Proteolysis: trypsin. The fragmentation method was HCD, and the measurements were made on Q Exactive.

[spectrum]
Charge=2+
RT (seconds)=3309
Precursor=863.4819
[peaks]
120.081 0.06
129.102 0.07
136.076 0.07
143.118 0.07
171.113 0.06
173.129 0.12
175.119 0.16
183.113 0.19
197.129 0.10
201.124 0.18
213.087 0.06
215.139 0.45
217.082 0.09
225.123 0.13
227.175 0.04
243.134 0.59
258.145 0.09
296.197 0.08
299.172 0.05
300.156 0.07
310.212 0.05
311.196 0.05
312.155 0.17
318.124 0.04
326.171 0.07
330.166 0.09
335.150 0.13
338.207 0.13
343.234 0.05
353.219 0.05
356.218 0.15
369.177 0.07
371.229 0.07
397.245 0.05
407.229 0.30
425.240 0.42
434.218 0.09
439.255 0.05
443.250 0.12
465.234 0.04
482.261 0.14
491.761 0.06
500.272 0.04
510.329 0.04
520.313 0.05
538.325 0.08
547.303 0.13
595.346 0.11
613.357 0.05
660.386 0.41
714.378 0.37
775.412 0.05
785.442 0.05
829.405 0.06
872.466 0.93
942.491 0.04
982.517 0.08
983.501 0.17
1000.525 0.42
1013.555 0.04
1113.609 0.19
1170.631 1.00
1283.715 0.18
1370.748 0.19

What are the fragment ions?
175.119: y1+ +R | 335.150: y2+ +C(cam) | 434.218: y3+ +V | 547.303: y4+ +L | 660.386: y5+ +I | 775.412: y6+ +D | 872.466: y7+ +P | 1000.525: y8+ +Q | 1113.609: y9+ +I | 1170.631: y10+ +G | 1283.715: y11+ +I | 1370.748: y12+ +S | 243.134: b2+ +EL | 356.218: b3+ +L | 443.250: b4+ +S | 613.357: b6+ +IG | 318.124: y2-NH3+ | 982.517: y8-H2O+ | 983.501: y8-NH3+ | 491.761: y8-H2O++ | 225.123: b2-H2O+ | 338.207: b3-H2O+ | 425.240: b4-H2O+ | 538.325: b5-H2O+ | 595.346: b6-H2O+ | 215.139: a2+ | 143.118: int IG-CO | 171.113: int IG | 173.129: int LS-CO | 183.113: int LS-H2O | 201.124: int LS | 213.087: int PD | 227.175: int LL | 258.145: int SIG | 299.172: int GIQ | 326.171: int PDI | 371.229: int LSIG | 439.255: int PDIL

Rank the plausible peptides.
ELLSIGIQPDILVC(cam)R (prob. 99%)
Looks chimeric with: TDLDKLVIDMETNGTLDPEEAIR (3+), giving 217.082: b2+ | 330.166: b3+ | 714.378: y6+ | 785.442: b7+ | 829.405: y7+ | 942.491: y8+ | 1013.555: b9+